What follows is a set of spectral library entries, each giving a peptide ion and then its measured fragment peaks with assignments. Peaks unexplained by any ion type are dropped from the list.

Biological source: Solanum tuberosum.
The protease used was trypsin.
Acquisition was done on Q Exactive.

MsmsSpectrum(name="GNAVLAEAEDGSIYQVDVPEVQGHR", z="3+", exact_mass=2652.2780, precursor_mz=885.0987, ions=[(110.072, 32, "H immonium"), (136.077, 30, "Y immonium"), (172.072, 71, "b2"), (185.130, 19, "int(LA)"), (243.110, 100, "b3"), (292.129, 12, "int(YQ)"), (325.153, 17, "b4-NH3"), (342.177, 21, "b4"), (369.201, 14, "y3"), (497.257, 14, "y4"), (596.327, 13, "y5"), (822.422, 98, "y7"), (921.491, 31, "y8"), (1036.517, 36, "y9"), (1135.587, 20, "y10"), (1263.643, 12, "y11"), (1426.709, 15, "y12")])
Probability: 0.99

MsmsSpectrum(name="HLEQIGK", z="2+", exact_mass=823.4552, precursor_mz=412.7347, ions=[(110.073, 100, "H immonium"), (129.101, 39, "y1-H2O"), (130.087, 18, "y1-NH3"), (147.112, 18, "y1"), (186.124, 12, "y2-H2O"), (187.107, 4, "y2-NH3"), (204.135, 34, "y2"), (223.156, 34, "a2"), (240.100, 4, "int(EQ-H2O)"), (243.134, 4, "int(LE)"), (251.151, 42, "b2"), (258.109, 7, "int(EQ)"), (317.219, 12, "y3"), (353.182, 2, "int(LEQ-H2O)"), (362.182, 17, "b3-H2O"), (371.193, 14, "int(LEQ)"), (380.193, 10, "b3"), (427.267, 2, "y4-H2O"), (428.254, 4, "y4-NH3"), (445.273, 3, "y4"), (480.257, 5, "a4"), (490.240, 3, "b4-H2O"), (508.252, 34, "b4"), (556.309, 4, "y5-H2O"), (574.319, 10, "y5"), (593.340, 5, "a5"), (621.336, 4, "b5"), (678.356, 3, "b6"), (687.402, 13, "y6")])
Probability: 0.99

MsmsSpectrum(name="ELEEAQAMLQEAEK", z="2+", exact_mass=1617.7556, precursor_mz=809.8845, ions=[(102.056, 64, "a1"), (215.138, 100, "a2"), (225.123, 47, "b2-H2O"), (243.134, 49, "b2"), (329.149, 28, "int(EAQ)"), (347.193, 25, "y3"), (354.166, 36, "b3-H2O"), (476.238, 27, "y4"), (604.295, 28, "y5"), (717.377, 39, "y6"), (848.419, 41, "y7"), (919.456, 55, "y8"), (1047.515, 23, "y9"), (1118.552, 29, "y10")])
Probability: 0.99

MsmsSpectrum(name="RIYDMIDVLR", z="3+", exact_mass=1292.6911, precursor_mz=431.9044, ions=[(104.054, 24, "M immonium"), (112.088, 4, "R-NH3 immonium"), (136.076, 4, "Y immonium"), (158.093, 5, "y1-NH3"), (175.120, 26, "y1"), (187.108, 9, "int(DV-CO)"), (215.103, 8, "int(DV)"), (253.163, 2, "b2-NH3"), (270.193, 3, "b2"), (271.176, 10, "y2-NH3"), (288.203, 11, "y2"), (328.187, 2, "int(IDV)"), (387.272, 26, "y3"), (485.272, 3, "y4-NH3"), (502.299, 67, "y4"), (531.256, 6, "b4-NH3"), (548.283, 100, "b4"), (615.381, 12, "y5"), (651.326, 4, "a5"), (679.322, 33, "b5"), (907.431, 2, "b7")])
Probability: 0.99